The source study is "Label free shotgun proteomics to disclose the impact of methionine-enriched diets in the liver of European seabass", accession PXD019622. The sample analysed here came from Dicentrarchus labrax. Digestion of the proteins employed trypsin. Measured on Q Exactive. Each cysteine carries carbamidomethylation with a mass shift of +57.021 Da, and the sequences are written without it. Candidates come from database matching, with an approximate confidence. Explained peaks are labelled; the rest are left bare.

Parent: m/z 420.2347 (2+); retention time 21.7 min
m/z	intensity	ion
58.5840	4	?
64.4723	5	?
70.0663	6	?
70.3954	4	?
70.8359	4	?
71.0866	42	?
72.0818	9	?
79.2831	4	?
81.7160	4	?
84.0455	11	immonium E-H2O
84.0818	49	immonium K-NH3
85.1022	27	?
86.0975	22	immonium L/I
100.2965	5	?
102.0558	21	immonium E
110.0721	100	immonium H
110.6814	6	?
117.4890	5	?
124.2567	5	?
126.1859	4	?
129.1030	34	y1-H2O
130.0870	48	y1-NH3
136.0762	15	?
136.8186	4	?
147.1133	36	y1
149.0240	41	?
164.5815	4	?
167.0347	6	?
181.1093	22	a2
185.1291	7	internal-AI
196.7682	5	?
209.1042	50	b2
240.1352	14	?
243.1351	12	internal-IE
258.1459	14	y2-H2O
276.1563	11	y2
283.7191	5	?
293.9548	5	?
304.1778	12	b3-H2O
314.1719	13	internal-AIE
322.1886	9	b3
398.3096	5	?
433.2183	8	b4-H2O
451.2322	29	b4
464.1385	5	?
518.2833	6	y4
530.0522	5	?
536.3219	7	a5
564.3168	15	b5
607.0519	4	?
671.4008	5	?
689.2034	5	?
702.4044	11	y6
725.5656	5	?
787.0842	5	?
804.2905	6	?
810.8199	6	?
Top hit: HAIELEK
How sure: firm, 99%
Not ruled out: n/a
PTMs: none
Error: -0.0 ppm
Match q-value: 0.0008